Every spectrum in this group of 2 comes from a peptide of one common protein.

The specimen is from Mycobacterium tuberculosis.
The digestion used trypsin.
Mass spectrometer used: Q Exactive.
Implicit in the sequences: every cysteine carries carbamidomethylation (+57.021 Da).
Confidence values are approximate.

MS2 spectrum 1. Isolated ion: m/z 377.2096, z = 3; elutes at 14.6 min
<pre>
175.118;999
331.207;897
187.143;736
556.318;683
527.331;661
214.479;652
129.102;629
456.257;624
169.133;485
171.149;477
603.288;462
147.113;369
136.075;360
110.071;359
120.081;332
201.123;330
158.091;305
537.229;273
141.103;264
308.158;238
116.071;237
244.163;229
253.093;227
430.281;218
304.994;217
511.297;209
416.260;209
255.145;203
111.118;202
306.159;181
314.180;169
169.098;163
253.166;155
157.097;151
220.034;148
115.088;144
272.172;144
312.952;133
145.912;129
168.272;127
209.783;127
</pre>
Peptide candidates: {"LREGM(ox)PVGVR": 0.99}
Fragment ions: 175.118 y1 +R; 331.207 y3 +GV; 430.281 y4 +V; 527.331 y5 +P; 456.257 b4; 603.288 b5 +M(ox); 158.091 y1-NH3; 314.180 y3-NH3; 253.166 b2-NH3

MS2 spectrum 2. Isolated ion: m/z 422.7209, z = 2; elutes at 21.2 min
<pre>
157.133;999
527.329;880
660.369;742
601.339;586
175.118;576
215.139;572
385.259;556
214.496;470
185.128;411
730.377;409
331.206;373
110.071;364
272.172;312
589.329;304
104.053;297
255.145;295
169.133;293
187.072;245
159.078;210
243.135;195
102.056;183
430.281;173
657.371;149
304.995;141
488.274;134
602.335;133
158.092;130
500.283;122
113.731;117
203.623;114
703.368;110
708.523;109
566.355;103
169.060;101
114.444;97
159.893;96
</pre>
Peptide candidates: {"EGMPVGVR": 0.99}
Fragment ions: 175.118 y1 +R; 331.206 y3 +GV; 430.281 y4 +V; 527.329 y5 +P; 187.072 b2 +EG; 158.092 y1-NH3; 169.060 b2-H2O; 102.056 a1; 159.078 a2; 104.053 imm. M

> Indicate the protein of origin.
Large ribosomal subunit protein uL5 (rplE, P9WH83).

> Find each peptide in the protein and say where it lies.
LREGMPVGVR (86-95), EGMPVGVR (88-95).

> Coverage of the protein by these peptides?
They account for 10 of the protein's 187 residues (5%).